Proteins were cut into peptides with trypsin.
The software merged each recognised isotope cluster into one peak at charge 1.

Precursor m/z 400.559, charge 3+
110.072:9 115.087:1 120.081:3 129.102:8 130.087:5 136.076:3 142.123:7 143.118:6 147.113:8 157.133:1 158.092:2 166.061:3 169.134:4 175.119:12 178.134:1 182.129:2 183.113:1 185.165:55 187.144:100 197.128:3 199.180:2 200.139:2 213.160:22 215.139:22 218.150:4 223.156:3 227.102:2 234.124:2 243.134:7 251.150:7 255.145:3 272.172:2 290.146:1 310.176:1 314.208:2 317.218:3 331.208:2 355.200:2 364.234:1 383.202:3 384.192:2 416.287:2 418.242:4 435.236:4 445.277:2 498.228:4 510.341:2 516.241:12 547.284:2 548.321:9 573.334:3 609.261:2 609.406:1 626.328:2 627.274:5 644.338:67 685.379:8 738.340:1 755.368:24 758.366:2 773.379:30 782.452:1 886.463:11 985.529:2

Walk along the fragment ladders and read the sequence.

Precursor: m/z 400.559; charge: 3+; neutral mass: 1198.655 Da.

y series, C-terminal residue first, counted from water plus a proton (19.018):
y1 147.113: +128.095 = K
y3 418.242: +271.129 = a mass that would fit D + R
y4 547.284: +129.042 = E
y5 644.338: +97.054 = P
y6 773.379: +129.041 = E
y7 886.463: +113.084 = L/I
y8 985.529: +99.066 = V
Difference between MH+ and the last y ion: 214.13 = a mass that would fit L/I + T

b ions: N-terminus first, starting mass one proton (1.007):
b2 215.139: +214.132 = a mass that would fit L/I + T
b3 314.208: +99.069 = V

Together the steps give {214.132}VLEPE{271.129}K, with each open stretch written as its mass. Mass does not tell L from I, so L stands for either.

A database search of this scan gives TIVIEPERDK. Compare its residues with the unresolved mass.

The gap of 214.132 is TI, calculated 214.132.
The gap of 271.129 is RD, calculated 271.128.
Its calculated mass is 1198.656 Da, and the precursor gives 1198.655.

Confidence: 99%
Fragment matches:
129.102: y1-H2O
130.087: y1-NH3
147.113: y1
185.165: int(IV-CO)
187.144: a2
197.128: b2-H2O
213.160: int(IV)
215.139: b2
227.102: int(EP)
243.134: int(IE)
314.208: b3
383.202: int(PER)
418.242: y3
498.228: int(PERD)
547.284: y4
626.328: y5-H2O
644.338: y5
755.368: y6-H2O
773.379: y6
886.463: y7
985.529: y8